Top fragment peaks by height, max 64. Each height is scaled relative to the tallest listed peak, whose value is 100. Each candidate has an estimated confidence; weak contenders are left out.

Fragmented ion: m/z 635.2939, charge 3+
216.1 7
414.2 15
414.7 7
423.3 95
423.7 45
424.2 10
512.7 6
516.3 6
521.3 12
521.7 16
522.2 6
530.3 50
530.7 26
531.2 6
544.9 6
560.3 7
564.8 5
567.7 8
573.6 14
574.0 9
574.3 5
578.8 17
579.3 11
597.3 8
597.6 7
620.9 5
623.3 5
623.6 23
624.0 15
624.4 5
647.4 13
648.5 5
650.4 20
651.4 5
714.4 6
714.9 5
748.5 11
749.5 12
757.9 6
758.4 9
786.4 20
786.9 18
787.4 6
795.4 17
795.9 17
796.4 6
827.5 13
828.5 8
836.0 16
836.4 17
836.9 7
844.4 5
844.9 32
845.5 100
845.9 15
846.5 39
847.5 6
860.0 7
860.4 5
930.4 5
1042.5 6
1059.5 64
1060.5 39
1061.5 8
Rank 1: TNVEAHDYEPTSQDVAK
Match confidence: 90%
Other contenders: none
Monoisotopic mass: 1902.8595 Da; Precursor mass error: +0.2 ppm; Cleavages seen: 7 of 16; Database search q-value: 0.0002; Protein match: Periplasmic solute binding protein (Blon_1963, B7GU85); Protein positions: 77-93; Species: Bifidobacterium longum; Measured neutral mass: 1902.860 Da; Residues the ladder does not order: T1-N2, E4-Y8, Q13-K17
Fragment matches:
m/z 560.3: y5
m/z 647.4: y6
m/z 748.5: y7
m/z 845.5: y8
m/z 423.3: y8++
m/z 795.4: y14++
m/z 844.9: y15++
m/z 216.1: b2
m/z 930.4: b8
m/z 1059.5: b9
m/z 530.3: b9++
m/z 578.8: b10++
m/z 827.5: y8-H2O
m/z 1042.5: b9-NH3
m/z 521.3: b9-H2O++
m/z 414.2: y4-H2O or y8-H2O++
m/z 648.5: y6 M+1
m/z 1060.5: b9 M+1

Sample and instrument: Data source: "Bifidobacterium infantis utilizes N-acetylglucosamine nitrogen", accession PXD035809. Organisms in this study: Bifidobacterium longum subsp. infantis and Bifidobacterium longum subsp. infantis ATCC 15697 = JCM 1222 = DSM 20088. Conditions of this sample: strain: ATCC 15697 (UMA 272); material: cells; medium: modified MRS with L-cysteine 0.03% only; time: mid-exponential phase. Proteolysis: trypsin. Mass spectrometer used: Orbitrap Fusion. Fragments were measured at unit resolution, so match them within 0.5 m/z.